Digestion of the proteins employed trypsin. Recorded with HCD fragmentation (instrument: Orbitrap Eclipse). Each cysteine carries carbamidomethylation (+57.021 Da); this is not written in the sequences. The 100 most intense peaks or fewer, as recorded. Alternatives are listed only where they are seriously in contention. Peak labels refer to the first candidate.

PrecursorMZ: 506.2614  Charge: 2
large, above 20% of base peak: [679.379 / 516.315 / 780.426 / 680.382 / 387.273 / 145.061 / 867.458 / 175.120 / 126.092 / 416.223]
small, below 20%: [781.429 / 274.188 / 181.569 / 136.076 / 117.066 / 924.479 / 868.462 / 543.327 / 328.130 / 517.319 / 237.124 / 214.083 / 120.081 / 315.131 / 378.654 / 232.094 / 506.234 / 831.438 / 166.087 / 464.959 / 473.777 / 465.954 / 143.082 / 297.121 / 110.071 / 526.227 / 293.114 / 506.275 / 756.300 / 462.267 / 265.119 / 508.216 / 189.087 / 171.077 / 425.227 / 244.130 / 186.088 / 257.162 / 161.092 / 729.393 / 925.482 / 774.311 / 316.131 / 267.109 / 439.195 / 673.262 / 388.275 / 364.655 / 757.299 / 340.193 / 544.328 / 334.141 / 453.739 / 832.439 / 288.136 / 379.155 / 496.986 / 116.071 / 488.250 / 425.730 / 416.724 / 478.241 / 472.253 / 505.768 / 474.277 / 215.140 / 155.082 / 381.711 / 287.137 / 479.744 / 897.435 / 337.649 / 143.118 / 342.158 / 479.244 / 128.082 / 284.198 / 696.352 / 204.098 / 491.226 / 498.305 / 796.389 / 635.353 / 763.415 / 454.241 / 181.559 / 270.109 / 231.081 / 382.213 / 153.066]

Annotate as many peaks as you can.
175.120 y1
274.188 y2
387.273 y3
516.315 y4
679.379 y5
340.193 y5^2+
780.426 y6
867.458 y7
924.479 y8
145.061 b2
232.094 b3
257.162 y2-NH3
498.305 y4-H2O
381.711 y6-H2O^2+
425.227 y7-H2O^2+
453.739 y8-H2O^2+
214.083 b3-H2O
315.131 b4-H2O
117.066 a2
204.098 a3
161.092 ST-CO internal
171.077 ST-H2O internal
189.087 ST internal
237.124 TY-CO internal
265.119 TY internal
293.114 YE internal
136.076 imm(Y)
382.213 y6-H2O^2+ isotope
388.275 y3 isotope
425.730 y7-H2O^2+ isotope
454.241 y8-H2O^2+ isotope
517.319 y4 isotope
680.382 y5 isotope
781.429 y6 isotope
868.462 y7 isotope
925.482 y8 isotope

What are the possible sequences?
SGSTYEIVR (confidence 99%)